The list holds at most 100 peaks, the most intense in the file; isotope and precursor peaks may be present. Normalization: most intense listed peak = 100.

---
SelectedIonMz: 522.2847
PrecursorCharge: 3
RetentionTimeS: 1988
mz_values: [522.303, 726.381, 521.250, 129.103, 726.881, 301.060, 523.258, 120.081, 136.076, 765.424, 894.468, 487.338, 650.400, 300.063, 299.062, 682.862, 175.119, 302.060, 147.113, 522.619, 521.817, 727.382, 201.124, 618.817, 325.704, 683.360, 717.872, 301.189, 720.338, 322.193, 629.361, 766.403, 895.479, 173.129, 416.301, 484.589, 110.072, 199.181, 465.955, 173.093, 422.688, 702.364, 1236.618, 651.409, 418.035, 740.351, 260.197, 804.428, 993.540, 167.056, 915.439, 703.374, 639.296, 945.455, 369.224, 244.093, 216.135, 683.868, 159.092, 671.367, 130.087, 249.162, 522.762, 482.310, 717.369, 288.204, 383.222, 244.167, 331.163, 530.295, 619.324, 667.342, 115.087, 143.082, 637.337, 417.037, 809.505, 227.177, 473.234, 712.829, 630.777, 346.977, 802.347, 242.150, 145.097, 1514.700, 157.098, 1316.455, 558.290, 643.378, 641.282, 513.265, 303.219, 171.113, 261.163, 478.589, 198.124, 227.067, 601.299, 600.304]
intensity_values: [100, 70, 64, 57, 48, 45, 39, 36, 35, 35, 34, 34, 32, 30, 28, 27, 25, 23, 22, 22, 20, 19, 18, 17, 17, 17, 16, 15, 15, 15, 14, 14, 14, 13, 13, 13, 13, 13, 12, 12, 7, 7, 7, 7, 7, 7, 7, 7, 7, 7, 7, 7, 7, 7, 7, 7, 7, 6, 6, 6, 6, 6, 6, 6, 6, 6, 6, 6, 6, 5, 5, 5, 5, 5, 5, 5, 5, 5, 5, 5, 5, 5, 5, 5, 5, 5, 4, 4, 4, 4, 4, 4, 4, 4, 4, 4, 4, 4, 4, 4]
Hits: {"ISKDQVEDYALRK": 0.99}
Calculated monoisotopic mass: 1563.8257 Da
Protein: Methionine synthase (MTR, Q99707)
Species: Homo sapiens
Assignments:
y(1)-H2O	129.103
y(1)-NH3	130.087
immonium Y	136.076
y(1)	147.113
a(2)	173.129
b(2)	201.124
y(4)^2	244.167
y(2)	303.219
y(5)^2	325.704
SKD internal	331.163
y(6)^2	383.222
y(3)	416.301
y(12)^3	484.589
y(4)	487.338
y(10)^2	618.817
y(10)^2+i	619.324
a(6)	643.378
y(5)	650.400
y(5)+i	651.409
b(6)	671.367
y(11)^2	682.862
y(11)^2+i	683.360
y(12)-H2O^2	717.369
y(12)-NH3^2	717.872
y(12)^2	726.381
y(12)^2+i	726.881
y(12)^2+2i	727.382
y(6)	765.424
y(7)	894.468
y(7)+i	895.479
b(8)	915.439
y(8)	993.540
y(10)	1236.618

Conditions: The sample analysed here came from Homo sapiens. Proteins were subjected to digestion with trypsin. Precursor fragmentation: HCD.